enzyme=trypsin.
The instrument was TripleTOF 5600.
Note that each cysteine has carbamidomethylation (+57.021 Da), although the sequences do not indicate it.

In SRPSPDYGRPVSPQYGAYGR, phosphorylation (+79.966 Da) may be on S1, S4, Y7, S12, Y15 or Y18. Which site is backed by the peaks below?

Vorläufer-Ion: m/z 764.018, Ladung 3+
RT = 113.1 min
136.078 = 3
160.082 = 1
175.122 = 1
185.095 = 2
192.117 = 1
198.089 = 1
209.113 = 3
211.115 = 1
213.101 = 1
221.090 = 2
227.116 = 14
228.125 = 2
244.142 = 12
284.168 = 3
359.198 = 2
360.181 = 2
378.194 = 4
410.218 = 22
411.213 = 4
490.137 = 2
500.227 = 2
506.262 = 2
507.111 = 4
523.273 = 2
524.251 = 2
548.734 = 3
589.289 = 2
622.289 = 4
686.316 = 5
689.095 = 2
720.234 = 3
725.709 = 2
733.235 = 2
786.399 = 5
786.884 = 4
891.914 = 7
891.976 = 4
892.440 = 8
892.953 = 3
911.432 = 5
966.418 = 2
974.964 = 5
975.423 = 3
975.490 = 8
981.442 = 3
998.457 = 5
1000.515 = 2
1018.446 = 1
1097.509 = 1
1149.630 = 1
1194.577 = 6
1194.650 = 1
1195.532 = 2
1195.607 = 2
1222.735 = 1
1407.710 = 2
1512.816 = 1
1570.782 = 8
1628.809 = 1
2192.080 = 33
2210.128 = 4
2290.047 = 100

The ions b2 at 244.142 and y17^2 at 975.423 fit S4 and not S1. With the modification on S4 there is a fit to y16^2 at 891.914 and y14 at 1570.782; with it on Y7 there is not. Evidence: y16^2 at 891.914, y11 at 1194.577 and y14 at 1570.782. Fits S4. Does not fit S12. The modification sits at S4, so the peptide is SRPS(ph)PDYGRPVSPQYGAYGR.

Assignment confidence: 99%
Interpreted peaks: y5 = 523.27, y6 = 686.32, y8 = 911.43, y9 = 998.46, y11 = 1194.58, y13 = 1407.71, y14 = 1570.78, y16^2 = 891.91, y17^2 = 975.42, b2 = 244.14, b9^2 = 548.73, y9-NH3 = 981.44, y11-NH3^2 = 589.29, y17-H2O^2 = 966.42, y18-H3PO4^2 = 974.96, b2-NH3 = 227.12, b4-H3PO4 = 410.22, b6-H3PO4 = 622.29, Imm-Y = 136.08